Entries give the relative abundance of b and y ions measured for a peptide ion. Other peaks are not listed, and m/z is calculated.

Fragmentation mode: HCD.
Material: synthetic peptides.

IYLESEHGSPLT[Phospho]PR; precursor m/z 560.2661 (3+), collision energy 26
- 807.376(6.0%) "y7"
- 783.353(52.0%) "y13^2"
- 750.355(2.0%) "y6"
- 701.822(100.0%) "y12^2"
- 663.323(7.0%) "y5"
- 645.280(17.0%) "y11^2"
- 580.758(10.0%) "y10^2"
- 537.242(2.0%) "y9^2"
- 472.721(6.0%) "y8^2"
- 277.155(27.0%) "b2"
- 272.172(45.0%) "y2"
- 175.119(4.0%) "y1"

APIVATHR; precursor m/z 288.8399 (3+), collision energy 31
- 583.331(58.0%) "y5"
- 484.263(100.0%) "y4"
- 413.226(22.0%) "y3"
- 312.178(12.0%) "y2"
- 292.169(4.0%) "y5^2"
- 242.635(6.0%) "y4^2"
- 207.116(4.0%) "y3^2"
- 175.119(57.0%) "y1"
- 169.097(7.0%) "b2"
- 156.593(3.0%) "y2^2"

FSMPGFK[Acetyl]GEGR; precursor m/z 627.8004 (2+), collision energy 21
- 1107.525(1.0%) "y10"
- 1020.493(3.0%) "y9"
- 889.453(52.0%) "y8"
- 837.396(2.0%) "b7"
- 792.400(4.0%) "y7"
- 735.378(1.0%) "y6"
- 588.310(4.0%) "y5"
- 554.266(2.0%) "y10^2"
- 510.750(36.0%) "y9^2"
- 445.230(100.0%) "y8^2"
- 418.204(5.0%) "y4"
- 366.148(3.0%) "b3"
- 235.108(8.0%) "b2"
- 232.140(2.0%) "y2"

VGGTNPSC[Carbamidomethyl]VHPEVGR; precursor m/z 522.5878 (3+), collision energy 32
- 1235.547(1.0%) "b12"
- 1137.547(15.0%) "y10"
- 1040.494(7.0%) "y9"
- 953.462(9.0%) "y8"
- 793.432(9.0%) "y7"
- 733.844(20.0%) "y14^2"
- 705.333(6.0%) "y13^2"
- 696.322(2.0%) "b14^2"
- 694.363(25.0%) "y6"
- 676.822(3.0%) "y12^2"
- 626.299(18.0%) "y11^2"
- 618.277(3.0%) "b12^2"
- 569.277(100.0%) "y10^2"
- 557.304(57.0%) "y5"
- 520.751(21.0%) "y9^2"
- 477.235(8.0%) "y8^2"
- 460.251(3.0%) "y4"
- 429.209(3.0%) "b5"
- 397.219(2.0%) "y7^2"
- 347.685(5.0%) "y6^2"
- 331.209(7.0%) "y3"
- 315.166(3.0%) "b4"
- 279.156(4.0%) "y5^2"
- 232.140(6.0%) "y2"
- 214.119(7.0%) "b3"
- 175.119(4.0%) "y1"
- 157.097(13.0%) "b2"

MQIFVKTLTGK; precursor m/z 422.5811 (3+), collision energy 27
- 893.545(24.3%) "y8"
- 746.477(28.4%) "y7"
- 647.409(32.4%) "y6"
- 619.327(1.4%) "b5"
- 567.848(41.9%) "y10^2"
- 520.259(4.1%) "b4"
- 519.314(41.9%) "y5"
- 503.818(100.0%) "y9^2"
- 447.276(56.7%) "y8^2"
- 418.266(16.2%) "y4"
- 373.742(10.8%) "y7^2"
- 373.190(13.5%) "b3"
- 324.208(8.1%) "y6^2"
- 305.182(24.3%) "y3"
- 260.160(2.7%) "y5^2"
- 260.106(48.7%) "b2"
- 204.134(14.9%) "y2"
- 147.113(9.5%) "y1"

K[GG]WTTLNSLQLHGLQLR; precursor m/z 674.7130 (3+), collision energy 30
- 1299.706(2.0%) "b10"
- 1278.728(4.0%) "y11"
- 1186.621(3.0%) "b9"
- 1164.685(4.0%) "y10"
- 1077.653(6.0%) "y9"
- 1058.563(4.0%) "b8"
- 964.569(20.0%) "y8"
- 945.479(5.0%) "b7"
- 890.497(21.0%) "y15^2"
- 858.447(3.0%) "b6"
- 836.510(24.0%) "y7"
- 797.457(100.0%) "y14^2"
- 746.933(25.0%) "y13^2"
- 744.404(4.0%) "b5"
- 723.426(42.0%) "y6"
- 718.886(2.0%) "b11^2"
- 696.410(19.0%) "y12^2"
- 650.356(2.0%) "b10^2"
- 639.867(21.0%) "y11^2"
- 593.814(1.0%) "b9^2"
- 586.367(40.0%) "y5"
- 582.846(7.0%) "y10^2"
- 539.330(4.0%) "y9^2"
- 530.272(10.0%) "b3"
- 529.346(5.0%) "y4"
- 482.788(3.0%) "y8^2"
- 473.243(4.0%) "b7^2"
- 429.727(1.0%) "b6^2"
- 429.224(22.0%) "b2"
- 418.759(3.0%) "y7^2"
- 416.262(5.0%) "y3"
- 362.217(13.0%) "y6^2"
- 288.203(3.0%) "y2"
- 175.119(8.0%) "y1"

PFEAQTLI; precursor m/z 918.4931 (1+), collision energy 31
- 787.398(10.0%) "b7"
- 674.314(27.0%) "b6"
- 573.267(44.0%) "b5"
- 474.292(2.0%) "y4"
- 445.208(71.0%) "b4"
- 374.171(100.0%) "b3"
- 346.234(3.0%) "y3"
- 245.186(4.0%) "y2"
- 245.128(55.0%) "b2"

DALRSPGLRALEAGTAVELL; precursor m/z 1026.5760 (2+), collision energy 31
- 969.063(100.0%) "y19^2"
- 961.029(14.3%) "b19^2"
- 904.487(42.8%) "b18^2"
- 640.359(28.6%) "b12^2"

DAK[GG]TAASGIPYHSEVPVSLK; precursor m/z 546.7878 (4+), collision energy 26
- 1255.668(2.0%) "y11"
- 995.552(3.0%) "y9"
- 929.469(1.0%) "b9"
- 878.467(1.0%) "y17^2"
- 858.493(5.0%) "y8"
- 827.944(3.0%) "y16^2"
- 816.385(15.0%) "b8"
- 792.425(14.0%) "y15^2"
- 759.363(1.0%) "b7"
- 756.906(30.0%) "y14^2"
- 713.390(16.0%) "y13^2"
- 684.880(6.0%) "y12^2"
- 672.331(6.0%) "b6"
- 666.693(7.0%) "y18^3"
- 642.419(2.0%) "y6"
- 628.338(100.0%) "y11^2"
- 601.294(6.0%) "b5"
- 579.811(2.0%) "y10^2"
- 543.350(6.0%) "y5"
- 530.257(2.0%) "b4"
- 498.280(11.0%) "y9^2"
- 456.922(1.0%) "y12^3"
- 429.209(4.0%) "b3"
- 419.228(7.0%) "y11^3"
- 408.696(2.0%) "b8^2"
- 380.185(1.0%) "b7^2"
- 347.229(2.0%) "y3"
- 336.669(3.0%) "b6^2"
- 301.151(2.0%) "b5^2"
- 272.179(1.0%) "y5^2"
- 187.071(4.0%) "b2"
- 147.113(3.0%) "y1"